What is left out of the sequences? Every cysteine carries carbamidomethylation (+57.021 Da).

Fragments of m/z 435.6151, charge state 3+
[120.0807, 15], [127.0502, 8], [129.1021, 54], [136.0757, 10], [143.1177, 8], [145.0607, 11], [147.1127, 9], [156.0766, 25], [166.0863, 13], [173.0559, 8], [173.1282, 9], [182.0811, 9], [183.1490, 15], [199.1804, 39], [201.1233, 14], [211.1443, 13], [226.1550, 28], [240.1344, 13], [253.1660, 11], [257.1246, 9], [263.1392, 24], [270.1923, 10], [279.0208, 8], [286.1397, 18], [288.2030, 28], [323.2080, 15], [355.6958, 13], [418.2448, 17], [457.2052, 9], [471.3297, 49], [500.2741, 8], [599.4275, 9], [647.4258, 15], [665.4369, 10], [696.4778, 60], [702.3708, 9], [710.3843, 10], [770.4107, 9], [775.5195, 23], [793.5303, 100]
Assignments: 147.1127 [y1 +K]; 471.3297 [y4 +PKV]; 599.4275 [y5 +K]; 696.4778 [y6 +P]; 793.5303 [y7 +P]; 173.0559 [b2 +DG]; 286.1397 [b3 +I]; 129.1021 [y1-H2O]; 145.0607 [a2]; 323.2080 [PPK internal]; 647.4258 [PPKPKV internal]
Call: DGIILPPKPKVK - 99%
Elemental formula: C62H109N15O15
Precursor mass error: +0.5 ppm
Observed mass: 1303.823 Da
Termini: one end was not made by the enzyme

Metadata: Species: Caenorhabditis elegans. Sample conditions: strain: syp-4::ha(ie29); gfp::cosa-1(meIs8); genotype: HA-tagged SYP-4, GFP-tagged COSA-1; material: meiotic nuclei from germline; time: young adult (48 hours after L1); medium: peptone-enriched nematode growth medium with E. coli OP50; treatment: bait: anti-HA antibody (SYP-4::HA); extract: anti-HA immunoprecipitation, in-gel digestion. Digestion of the proteins employed chymotrypsin.